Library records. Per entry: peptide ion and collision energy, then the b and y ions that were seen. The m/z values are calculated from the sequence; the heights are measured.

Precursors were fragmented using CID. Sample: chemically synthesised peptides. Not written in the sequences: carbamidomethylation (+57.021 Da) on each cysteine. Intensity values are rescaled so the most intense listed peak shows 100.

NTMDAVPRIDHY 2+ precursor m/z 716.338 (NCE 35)
'1250.595': 2 = b11, '1216.578': 8 = y10, '1113.536': 12 = b10, '1085.537': 18 = y9, '998.509': 6 = b9
'970.510': 21 = y8, '899.473': 18 = y7, '885.425': 2 = b8, '800.405': 100 = y6, '729.324': 1 = b7
'703.352': 3 = y5, '659.316': 9 = y11++, '632.271': 11 = b6, '625.801': 41 = b11++, '608.793': 24 = y10++
'557.271': 1 = b10++, '547.251': 2 = y4, '543.272': 3 = y9++, '533.202': 8 = b5, '485.759': 4 = y8++
'462.165': 7 = b4, '450.240': 1 = y7++, '443.216': 1 = b8++, '434.167': 4 = y3, '400.706': 2 = y6++
'347.138': 3 = b3, '319.140': 7 = y2, '216.098': 4 = b2

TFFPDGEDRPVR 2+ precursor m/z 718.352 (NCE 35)
'1334.649': 1 = y11, '1261.585': 6 = b11, '1187.580': 1 = y10, '1162.516': 1 = b10, '1065.464': 8 = b9
'1040.512': 5 = y9, '943.459': 4 = y8, '909.362': 10 = b8, '828.432': 32 = y7, '794.336': 4 = b7
'771.411': 1 = y6, '667.828': 3 = y11++, '665.293': 2 = b6, '642.368': 10 = y5, '608.271': 8 = b5
'594.294': 8 = y10++, '533.235': 1 = b9++, '527.341': 37 = y4, '520.760': 23 = y9++, '493.245': 2 = b4
'472.233': 5 = y8++, '414.720': 100 = y7++, '396.192': 7 = b3, '386.209': 1 = y6++, '371.240': 17 = y3
'274.187': 1 = y2, '249.123': 6 = b2

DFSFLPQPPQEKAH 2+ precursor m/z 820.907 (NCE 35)
'1485.737': 9 = b13, '1414.700': 1 = b12, '1378.711': 1 = y12, '1291.679': 1 = y11, '1286.605': 1 = b11
'1157.563': 1 = b10, '1144.611': 8 = y10, '1031.527': 100 = y9, '1029.504': 1 = b9, '934.474': 2 = y8
'932.451': 2 = b8, '835.398': 3 = b7, '806.416': 58 = y7, '763.394': 25 = y13++, '743.372': 3 = b13++
'709.363': 5 = y6, '707.340': 4 = b6, '689.859': 8 = y12++, '646.343': 4 = y11++, '612.310': 2 = y5
'610.287': 15 = b5, '572.809': 8 = y10++, '516.267': 7 = y9++, '497.203': 4 = b4, '484.251': 2 = y4
'403.711': 1 = y7++, '355.209': 2 = y3, '350.135': 3 = b3, '263.103': 2 = b2

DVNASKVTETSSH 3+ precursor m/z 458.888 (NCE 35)
'975.474': 1 = y9, '944.468': 1 = b9, '888.442': 1 = y8, '815.426': 1 = b8, '760.347': 1 = y7
'714.378': 1 = b7, '661.279': 2 = y6, '630.315': 1 = y12++, '615.310': 1 = b6, '610.294': 1 = b12++
'580.781': 100 = y11++, '566.778': 1 = b11++, '560.231': 3 = y5, '523.759': 9 = y10++, '488.241': 9 = y9++
'487.215': 1 = b5, '472.738': 1 = b9++, '444.725': 2 = y8++, '431.188': 4 = y4, '408.217': 3 = b8++
'400.183': 3 = b4, '380.677': 1 = y7++, '357.693': 1 = b7++, '331.143': 3 = y6++, '330.141': 2 = y3
'329.146': 2 = b3, '308.158': 1 = b6++, '280.619': 1 = y5++, '243.109': 1 = y2, '216.098': 1 = y4++
'215.103': 9 = b2, '156.077': 2 = y1

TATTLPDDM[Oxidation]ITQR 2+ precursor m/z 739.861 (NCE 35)
'1306.631': 1 = y11, '1304.604': 1 = b12, '1205.583': 2 = y10, '1176.545': 1 = b11, '1104.535': 6 = y9
'1075.498': 1 = b10, '991.451': 100 = y8, '962.414': 1 = b9, '894.399': 1 = y7, '815.378': 1 = b8
'779.372': 2 = y6, '700.351': 1 = b7, '689.338': 1 = y12++, '664.345': 1 = y5, '653.819': 6 = y11++
'603.295': 2 = y10++, '585.324': 1 = b6, '552.771': 2 = y9++, '517.309': 1 = y4, '496.229': 3 = y8++
'488.271': 13 = b5, '404.225': 2 = y3, '390.189': 1 = y6++, '375.187': 1 = b4, '303.178': 1 = y2
'274.140': 1 = b3

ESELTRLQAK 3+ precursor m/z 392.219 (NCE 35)
'829.525': 1 = y7, '829.441': 1 = b7, '615.394': 1 = y5, '560.256': 1 = b5, '523.304': 3 = y9++
'514.772': 1 = b9++, '479.788': 10 = y8++, '459.293': 4 = y4, '459.209': 4 = b4, '415.266': 35 = y7++
'415.224': 35 = b7++, '358.724': 100 = y6++, '358.682': 100 = b6++, '346.208': 4 = y3, '346.124': 4 = b3
'308.200': 20 = y5++, '230.150': 1 = y4++, '218.150': 2 = y2, '217.082': 1 = b2, '173.608': 1 = y3++
'147.113': 1 = y1